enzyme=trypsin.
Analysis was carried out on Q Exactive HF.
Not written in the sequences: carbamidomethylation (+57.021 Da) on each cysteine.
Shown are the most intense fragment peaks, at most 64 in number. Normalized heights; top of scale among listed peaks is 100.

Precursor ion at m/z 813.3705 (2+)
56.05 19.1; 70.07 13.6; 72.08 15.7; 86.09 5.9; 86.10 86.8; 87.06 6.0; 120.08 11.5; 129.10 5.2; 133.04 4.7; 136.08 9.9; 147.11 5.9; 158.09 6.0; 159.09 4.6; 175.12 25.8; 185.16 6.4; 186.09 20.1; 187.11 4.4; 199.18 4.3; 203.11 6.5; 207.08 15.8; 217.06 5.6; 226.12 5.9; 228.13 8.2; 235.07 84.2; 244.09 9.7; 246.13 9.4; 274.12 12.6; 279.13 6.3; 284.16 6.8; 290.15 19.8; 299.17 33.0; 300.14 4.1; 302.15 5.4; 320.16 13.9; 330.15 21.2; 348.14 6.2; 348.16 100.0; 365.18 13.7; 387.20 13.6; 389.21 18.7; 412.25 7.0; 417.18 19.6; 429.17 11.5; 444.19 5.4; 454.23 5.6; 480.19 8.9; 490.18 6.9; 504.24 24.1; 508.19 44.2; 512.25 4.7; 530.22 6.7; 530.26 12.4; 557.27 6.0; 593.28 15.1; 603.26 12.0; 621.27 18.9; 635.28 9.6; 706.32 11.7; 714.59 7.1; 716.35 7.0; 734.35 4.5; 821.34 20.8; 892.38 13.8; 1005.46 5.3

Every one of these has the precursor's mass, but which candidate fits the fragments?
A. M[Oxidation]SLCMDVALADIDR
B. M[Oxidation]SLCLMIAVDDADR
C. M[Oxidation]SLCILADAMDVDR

It is C, M[Oxidation]SLCILADAMDVDR. b and y ion matches: 6 for A, 7 for B and 14 for C.

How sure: near certain, 99%
Peak labels: 72.08: Imm-V, 86.10: Imm-L/I, 133.04: Imm-C(cam), 158.09: y1-NH3, 175.12: y1, 207.08: a2, 217.06: b2-H2O, 235.07: b2, 246.13: int LC-CO, 274.12: int LC, 284.16: b3-CH4SO, 290.15: y2, 320.16: a3, 330.15: b3-H2O, 348.16: b3, 387.20: int LCI, 389.21: y3, 417.18: int AMDV, 444.19: b4-CH4SO, 480.19: a4, 490.18: b4-H2O, 504.24: y4, 508.19: b4, 557.27: b5-CH4SO, 593.28: a5, 603.26: b5-H2O, 621.27: b5, 635.28: y5, 706.32: y6, 716.35: b6-H2O, 734.35: b6, 821.34: y7, 892.38: y8, 1005.46: y9